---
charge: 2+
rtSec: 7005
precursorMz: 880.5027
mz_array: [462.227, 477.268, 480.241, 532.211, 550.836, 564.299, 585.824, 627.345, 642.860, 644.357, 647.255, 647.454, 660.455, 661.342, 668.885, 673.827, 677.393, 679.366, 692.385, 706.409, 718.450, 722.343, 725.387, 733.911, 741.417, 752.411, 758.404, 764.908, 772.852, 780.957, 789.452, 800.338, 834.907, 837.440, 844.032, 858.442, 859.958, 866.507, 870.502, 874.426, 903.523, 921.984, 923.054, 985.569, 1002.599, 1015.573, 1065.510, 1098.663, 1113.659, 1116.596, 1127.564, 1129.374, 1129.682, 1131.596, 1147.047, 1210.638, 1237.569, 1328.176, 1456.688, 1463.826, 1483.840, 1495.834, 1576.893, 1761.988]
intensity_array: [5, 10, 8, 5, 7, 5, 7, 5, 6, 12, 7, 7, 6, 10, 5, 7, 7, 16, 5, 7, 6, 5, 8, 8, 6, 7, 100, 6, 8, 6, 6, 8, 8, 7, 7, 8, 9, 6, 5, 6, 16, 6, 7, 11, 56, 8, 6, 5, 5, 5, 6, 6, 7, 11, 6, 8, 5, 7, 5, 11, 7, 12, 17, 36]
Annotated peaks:
477.268: y4
564.299: y5 +S
758.404: y7 +PP
718.450: b6
903.523: b8 +GQ
1002.599: b9 +V
741.417: b14++
985.569: b9-NH3
1463.826: b14-H2O
1576.893: b15-H2O
789.452: b15-NH3++
480.241: internal PPSPT
Candidates:
#1 LKYSIIGQVPPSPTLF (prob. 90%)
Elemental formula: C85H134N18O22
Bond coverage: 6 of 15
Protein: Desmocollin-2 (DSC2, Q02487)
Location: 280-295
Taxon: Homo sapiens
Precursor neutral mass: 1758.991 Da
Peptide ends: one end was not made by the enzyme
Residues whose order the peaks leave open: L1-I6, G7-Q8, P13-T14, L15-F16

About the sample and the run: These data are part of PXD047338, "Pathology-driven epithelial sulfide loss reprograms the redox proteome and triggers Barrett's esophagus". The analysed material came from Homo sapiens. Recorded for this sample: material: esophageal biopsy. The digest was prepared with trypsin. Acquired on timsTOF Pro 2.